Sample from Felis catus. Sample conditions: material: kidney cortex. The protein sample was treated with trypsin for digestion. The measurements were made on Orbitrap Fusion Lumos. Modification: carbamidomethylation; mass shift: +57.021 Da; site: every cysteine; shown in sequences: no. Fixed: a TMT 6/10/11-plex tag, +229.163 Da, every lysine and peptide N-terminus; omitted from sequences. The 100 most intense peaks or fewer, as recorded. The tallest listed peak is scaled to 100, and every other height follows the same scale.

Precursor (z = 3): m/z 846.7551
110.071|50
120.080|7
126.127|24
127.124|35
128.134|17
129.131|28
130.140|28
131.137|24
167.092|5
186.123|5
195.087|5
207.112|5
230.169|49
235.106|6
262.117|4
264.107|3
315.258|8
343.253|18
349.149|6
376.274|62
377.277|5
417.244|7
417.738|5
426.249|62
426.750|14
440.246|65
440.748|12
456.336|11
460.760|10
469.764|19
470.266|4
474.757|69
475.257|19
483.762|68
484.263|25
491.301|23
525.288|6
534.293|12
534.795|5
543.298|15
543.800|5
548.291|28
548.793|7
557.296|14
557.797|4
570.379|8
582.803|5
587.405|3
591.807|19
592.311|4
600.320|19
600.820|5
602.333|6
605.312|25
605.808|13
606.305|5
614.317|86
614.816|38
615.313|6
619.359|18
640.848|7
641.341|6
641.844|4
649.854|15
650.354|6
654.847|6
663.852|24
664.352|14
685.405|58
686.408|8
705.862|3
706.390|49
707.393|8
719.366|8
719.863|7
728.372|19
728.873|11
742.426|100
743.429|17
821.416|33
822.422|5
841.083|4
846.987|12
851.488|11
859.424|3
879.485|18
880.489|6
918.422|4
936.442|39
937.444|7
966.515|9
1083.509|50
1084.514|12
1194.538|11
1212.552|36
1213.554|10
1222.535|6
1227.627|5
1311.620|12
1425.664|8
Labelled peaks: 376.274: y1+ +K; 491.301: y2+ +D; 619.359: y3+ +Q; 706.390: y4+ +S; 821.416: y5+ +D; 936.442: y6+ +D; 1083.509: y7+ +F; 1212.552: y8+ +E; 1311.620: y9+ +V; 1425.664: y10+ +N; 343.253: b1+ +I; 456.336: b2+ +I; 570.379: b3+ +N; 685.405: b4+ +N(+0.98); 742.426: b5+ +G; 879.485: b6+ +H; 440.246: b6++; 966.515: b7+ +S; 483.762: b7++; 557.296: b8++ +F; 1227.627: b9+ +N; 614.317: b9++; 663.852: b10++ +V; 728.372: b11++ +E; 859.424: b13++ +FD; 602.333: y3-NH3+; 1194.538: y8-H2O+; 474.757: b7-H2O++; 548.291: b8-H2O++; 605.312: b9-H2O++; 654.847: b10-H2O++; 719.366: b11-H2O++; 315.258: a1+; 851.488: a6+; 841.083: parent-NH3+++; 167.092: internal GH-CO; 195.087: internal GH; 207.112: internal SF-CO; 235.106: internal SF; 262.117: internal FN; 349.149: internal SFN; 110.071: immonium H; 120.080: immonium F; 230.169: cleaved tag; 126.127: reporter; 127.124: reporter; 128.134: reporter; 129.131: reporter; 130.140: reporter; 131.137: reporter; 377.277: y1+ M+1; 440.748: b6++ M+1; 475.257: b7-H2O++ M+1; 484.263: b7++ M+1; 548.793: b8-H2O++ M+1; 557.797: b8++ M+1; 614.816: b9++ M+1; 615.313: b9++ M+2; 664.352: b10++ M+1; 686.408: b4+ M+1; 707.393: y4+ M+1; 719.863: b11-H2O++ M+1; 728.873: b11++ M+1; 743.429: b5+ M+1; 822.422: y5+ M+1; 880.489: b6+ M+1; 937.444: y6+ M+1; 1084.514: y7+ M+1; 1213.554: y8+ M+1
Best hit: IINN(+0.98)GHSFNVEFDDSQDK
Est. probability: 99%
Close rivals: none close
Modified residues: deamidation on N4 | Precursor error: -0.2 ppm | Share of listed intensity explained: 83% | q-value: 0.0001 | Taxon: Felis catus | Measured neutral mass: 2537.243 Da | Order not shown by the fragments: none